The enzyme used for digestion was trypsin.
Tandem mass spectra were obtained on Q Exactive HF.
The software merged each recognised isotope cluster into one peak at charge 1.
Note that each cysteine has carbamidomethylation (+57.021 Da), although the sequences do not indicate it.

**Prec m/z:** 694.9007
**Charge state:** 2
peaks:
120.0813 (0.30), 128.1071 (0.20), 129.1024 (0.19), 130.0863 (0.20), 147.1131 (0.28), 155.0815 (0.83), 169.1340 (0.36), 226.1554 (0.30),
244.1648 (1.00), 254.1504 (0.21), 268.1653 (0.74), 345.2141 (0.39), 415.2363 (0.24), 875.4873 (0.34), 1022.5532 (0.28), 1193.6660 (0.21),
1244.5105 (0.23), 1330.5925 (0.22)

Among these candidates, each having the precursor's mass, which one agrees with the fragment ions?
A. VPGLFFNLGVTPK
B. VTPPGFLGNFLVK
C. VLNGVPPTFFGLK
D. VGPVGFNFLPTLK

A, sequence VPGLFFNLGVTPK. Count of matched b and y ions: 6 for A, 1 for B, 1 for C and 2 for D.

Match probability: 99%
Fragment matches: 120.0813 = immonium F, 129.1024 = y1-H2O, 130.0863 = y1-NH3, 147.1131 = y1, 155.0815 = internal PG, 169.1340 = a2, 226.1554 = a3, 244.1648 = y2, 254.1504 = b3, 268.1653 = internal PGL, 345.2141 = y3, 415.2363 = internal PGLF, 875.4873 = y8, 1022.5532 = y9